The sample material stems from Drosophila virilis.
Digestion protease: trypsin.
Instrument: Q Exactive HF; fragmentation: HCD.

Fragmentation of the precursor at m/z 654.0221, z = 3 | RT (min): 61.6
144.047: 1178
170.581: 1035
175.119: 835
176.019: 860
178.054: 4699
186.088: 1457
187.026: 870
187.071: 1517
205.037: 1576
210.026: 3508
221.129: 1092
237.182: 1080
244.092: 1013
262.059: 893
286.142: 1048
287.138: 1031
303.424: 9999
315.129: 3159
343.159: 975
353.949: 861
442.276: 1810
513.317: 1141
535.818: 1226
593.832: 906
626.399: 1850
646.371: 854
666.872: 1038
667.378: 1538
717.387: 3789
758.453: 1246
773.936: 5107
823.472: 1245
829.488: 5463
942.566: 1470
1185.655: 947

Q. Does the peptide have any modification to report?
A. Nope.

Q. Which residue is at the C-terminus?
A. The residue is lysine (K).

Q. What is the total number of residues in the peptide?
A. Residues: 19.

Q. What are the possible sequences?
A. AGGEVLTFDQLALRSPTGK
Probability: 99%

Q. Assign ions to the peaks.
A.
b3: 186.088
internal GGE: 244.092
internal GEV: 286.142
b4: 315.129
internal GGEV: 343.159
y10 2+: 535.818
y12 2+: 666.872
y12 2+ 13C: 667.378
y13 2+: 717.387
y7: 758.453
y14 2+: 773.936
y15 2+: 823.472
y8: 829.488
y9: 942.566
y11: 1185.655

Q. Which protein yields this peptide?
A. Large ribosomal subunit protein eL18 (Dvir\GJ13360, B4LI71), residues 116 to 134.

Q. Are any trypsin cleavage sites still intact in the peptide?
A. 1 left uncut: after R14.